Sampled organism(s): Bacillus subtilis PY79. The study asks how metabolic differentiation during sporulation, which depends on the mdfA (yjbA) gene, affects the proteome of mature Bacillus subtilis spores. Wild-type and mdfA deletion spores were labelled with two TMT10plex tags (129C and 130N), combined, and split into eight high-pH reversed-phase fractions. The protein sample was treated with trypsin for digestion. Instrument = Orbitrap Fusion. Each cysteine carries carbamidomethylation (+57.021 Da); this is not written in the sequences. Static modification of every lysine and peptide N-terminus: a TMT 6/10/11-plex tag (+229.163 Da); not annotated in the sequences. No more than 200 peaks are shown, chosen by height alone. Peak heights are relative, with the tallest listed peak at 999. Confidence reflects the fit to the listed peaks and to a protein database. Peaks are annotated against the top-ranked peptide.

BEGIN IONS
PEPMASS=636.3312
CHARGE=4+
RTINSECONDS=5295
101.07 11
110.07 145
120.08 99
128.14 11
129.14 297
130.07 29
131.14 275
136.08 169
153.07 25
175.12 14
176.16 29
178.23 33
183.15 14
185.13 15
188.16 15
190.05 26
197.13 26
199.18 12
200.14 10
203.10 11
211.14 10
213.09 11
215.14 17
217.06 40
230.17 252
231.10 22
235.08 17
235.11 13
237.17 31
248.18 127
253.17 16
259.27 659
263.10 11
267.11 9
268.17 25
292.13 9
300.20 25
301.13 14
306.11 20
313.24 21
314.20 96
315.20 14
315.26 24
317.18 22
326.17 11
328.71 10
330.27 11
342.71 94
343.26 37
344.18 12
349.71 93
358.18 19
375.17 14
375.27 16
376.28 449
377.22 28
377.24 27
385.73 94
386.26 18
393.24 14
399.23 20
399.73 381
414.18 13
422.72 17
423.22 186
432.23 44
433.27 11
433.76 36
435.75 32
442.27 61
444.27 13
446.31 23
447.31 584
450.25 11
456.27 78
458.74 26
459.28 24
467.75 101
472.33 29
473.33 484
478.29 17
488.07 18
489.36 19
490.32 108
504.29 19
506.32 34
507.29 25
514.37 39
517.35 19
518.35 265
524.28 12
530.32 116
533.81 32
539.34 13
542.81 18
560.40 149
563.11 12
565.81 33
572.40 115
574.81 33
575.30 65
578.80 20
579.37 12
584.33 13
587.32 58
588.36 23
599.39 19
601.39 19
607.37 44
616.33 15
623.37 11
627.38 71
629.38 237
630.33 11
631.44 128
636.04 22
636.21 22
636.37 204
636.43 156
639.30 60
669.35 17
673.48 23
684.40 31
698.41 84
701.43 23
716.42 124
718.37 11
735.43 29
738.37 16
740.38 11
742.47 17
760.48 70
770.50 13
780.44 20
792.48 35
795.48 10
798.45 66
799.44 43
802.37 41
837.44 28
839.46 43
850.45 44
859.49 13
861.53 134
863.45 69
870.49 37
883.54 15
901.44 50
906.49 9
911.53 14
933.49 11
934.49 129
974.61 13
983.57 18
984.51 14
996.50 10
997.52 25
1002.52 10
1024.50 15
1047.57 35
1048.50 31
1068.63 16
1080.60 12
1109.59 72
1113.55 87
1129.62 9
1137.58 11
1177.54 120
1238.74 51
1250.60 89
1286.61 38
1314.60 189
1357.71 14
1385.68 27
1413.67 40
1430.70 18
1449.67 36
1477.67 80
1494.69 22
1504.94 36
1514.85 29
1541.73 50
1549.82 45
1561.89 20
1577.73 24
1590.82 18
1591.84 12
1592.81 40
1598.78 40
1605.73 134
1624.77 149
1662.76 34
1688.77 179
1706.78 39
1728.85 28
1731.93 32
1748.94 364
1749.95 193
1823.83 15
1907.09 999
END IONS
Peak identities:
m/z 101.07: Imm-Q
m/z 110.07: Imm-H
m/z 120.08: Imm-F
m/z 128.14: reporter ion
m/z 129.14: reporter ion
m/z 131.14: reporter ion
m/z 136.08: Imm-Y
m/z 230.17: whole tag
m/z 376.28: y1
m/z 414.18: internal FEH
m/z 447.31: y2
m/z 560.40: y3
m/z 575.30: b3-CH4SO
m/z 639.30: b3
m/z 673.48: y4
m/z 738.37: b4-CH4SO
m/z 802.37: b4
m/z 837.44: b5-CH4SO
m/z 901.44: b5
m/z 984.51: b6-CH4SO
m/z 1048.50: b6
m/z 1113.55: b7-CH4SO
m/z 1177.54: b7
m/z 1250.60: b8-CH4SO
m/z 1286.61: a8
m/z 1314.60: b8
m/z 1413.67: b9-CH4SO
m/z 1449.67: a9
m/z 1477.67: b9
m/z 1541.73: b10-CH4SO
m/z 1577.73: a10
m/z 1605.73: b10
m/z 1688.77: b11-H2O
m/z 1706.78: b11
Ranked matches:
1. M[Oxidation]FN[Deamidated]YVFEHYQTYLIAK, probability 95%
Modifications: oxidation on M1 and deamidation on N3 | Chemical formula: C116[13C]8H178N22[15N]2O31S | Monoisotopic mass: 2541.3020 Da | Intensity explained: 30% | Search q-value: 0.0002 | Protein: D-alanyl-D-alanine carboxypeptidase DacB (dacB, P35150) | Organism: Bacillus subtilis